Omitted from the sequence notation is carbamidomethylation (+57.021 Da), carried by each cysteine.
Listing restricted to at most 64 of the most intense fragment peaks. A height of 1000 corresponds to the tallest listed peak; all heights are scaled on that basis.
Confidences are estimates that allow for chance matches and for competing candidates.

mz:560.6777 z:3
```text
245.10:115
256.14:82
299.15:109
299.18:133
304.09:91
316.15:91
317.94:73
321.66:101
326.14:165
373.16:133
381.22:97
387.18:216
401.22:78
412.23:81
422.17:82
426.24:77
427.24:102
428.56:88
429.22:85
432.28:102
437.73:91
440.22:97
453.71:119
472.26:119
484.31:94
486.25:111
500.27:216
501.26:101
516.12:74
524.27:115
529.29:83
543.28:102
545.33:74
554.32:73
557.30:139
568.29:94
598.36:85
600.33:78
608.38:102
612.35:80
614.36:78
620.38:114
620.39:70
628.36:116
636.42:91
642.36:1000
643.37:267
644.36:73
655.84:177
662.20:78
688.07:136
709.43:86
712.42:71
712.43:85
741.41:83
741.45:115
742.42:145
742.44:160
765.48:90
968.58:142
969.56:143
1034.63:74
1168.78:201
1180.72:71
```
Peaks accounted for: 299.15 y3-H2O or b3-NH3 | 316.15 b3 | 321.66 y6(2+) | 401.22 a4 | 429.22 b4 | 500.27 b5 | 545.33 y5 | 568.29 b12(2+) | 642.36 y6 | 643.37 y6 iso1 | 712.43 b7 | 741.45 y7 | 968.58 y10 | 1180.72 y12
Proposed peptide: LAMLAIVGAVVPDILGK [0.90]
PTMs: none; Precursor mass error: +3.4 ppm; Intensity explained: 32%; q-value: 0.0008; Order not fixed by the main ion series: L1-M3, I6-V7, G8-V10, D13-K17

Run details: Organism: Euglena gracilis. Sample conditions: strain: NIES-48; material: cells; treatment: aerobic; medium: nitrogen-free modified Cramer-Myers medium pH 3.5; extract: K-epsilon-GG ubiquitin remnant peptide enrichment; method: timsTOF HT, 60 min gradient, DDA. Cleaved with trypsin. Fragments were measured at unit resolution, so match them within 0.5 m/z.